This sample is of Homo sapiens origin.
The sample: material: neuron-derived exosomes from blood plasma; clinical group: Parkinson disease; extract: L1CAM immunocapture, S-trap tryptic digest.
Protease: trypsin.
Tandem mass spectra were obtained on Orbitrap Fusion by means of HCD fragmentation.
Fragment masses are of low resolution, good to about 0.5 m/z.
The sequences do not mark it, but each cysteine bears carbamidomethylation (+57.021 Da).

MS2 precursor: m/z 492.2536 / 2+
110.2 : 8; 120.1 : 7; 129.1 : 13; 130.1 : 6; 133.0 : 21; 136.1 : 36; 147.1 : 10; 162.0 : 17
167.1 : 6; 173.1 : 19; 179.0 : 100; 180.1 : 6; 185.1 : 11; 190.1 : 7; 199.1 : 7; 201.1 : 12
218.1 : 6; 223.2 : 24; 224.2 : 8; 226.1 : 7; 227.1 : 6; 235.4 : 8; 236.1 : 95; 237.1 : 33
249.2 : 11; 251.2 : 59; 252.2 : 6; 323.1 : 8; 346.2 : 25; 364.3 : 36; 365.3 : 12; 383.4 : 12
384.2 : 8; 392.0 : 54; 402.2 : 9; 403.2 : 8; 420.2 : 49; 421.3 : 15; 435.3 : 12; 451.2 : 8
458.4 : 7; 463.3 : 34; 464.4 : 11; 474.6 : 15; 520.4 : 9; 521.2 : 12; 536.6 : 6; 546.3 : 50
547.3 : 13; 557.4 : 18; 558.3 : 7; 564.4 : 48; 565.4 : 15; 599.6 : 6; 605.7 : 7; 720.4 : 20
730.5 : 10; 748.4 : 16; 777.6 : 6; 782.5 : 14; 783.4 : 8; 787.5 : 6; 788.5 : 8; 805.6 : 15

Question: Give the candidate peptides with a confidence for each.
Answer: HLIVTPSGC
Probability correct: 0.99
Alternatives: none found

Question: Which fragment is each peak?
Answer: 179.0 (y1+), 236.1 (y2+), 251.2 (b2+), 546.3 (b5-H2O+), 420.2 (y4+), 564.4 (b5+), 364.3 (b3+), 463.3 (b4+), 346.2 (b3-H2O+), 223.2 (a2+), 720.4 (a7+), 748.4 (b7+), 421.3 (y4+ M+1), 565.4 (b5+ M+1), 805.6 (b8+), 547.3 (b5-H2O+ M+1), 435.3 (a4+), 521.2 (y5+), 365.3 (b3+ M+1), 464.4 (b4+ M+1), 730.5 (b7-H2O+), 402.2 (y4-H2O+), 323.1 (y3+), 218.1 (y2-H2O+), 777.6 (a8+), 787.5 (b8-H2O+)

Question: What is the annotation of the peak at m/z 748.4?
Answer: That peak, m/z 748.4, is b7+: the first 7 residues (HLIVTPS), charge 1+.

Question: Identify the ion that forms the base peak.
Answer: Peak at m/z 179.0, assigned y1+: the last residue (C), charge 1+.

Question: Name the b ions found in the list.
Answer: b2, b3, b4, b5, b7 and b8.

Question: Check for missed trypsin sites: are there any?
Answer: No missed cleavages.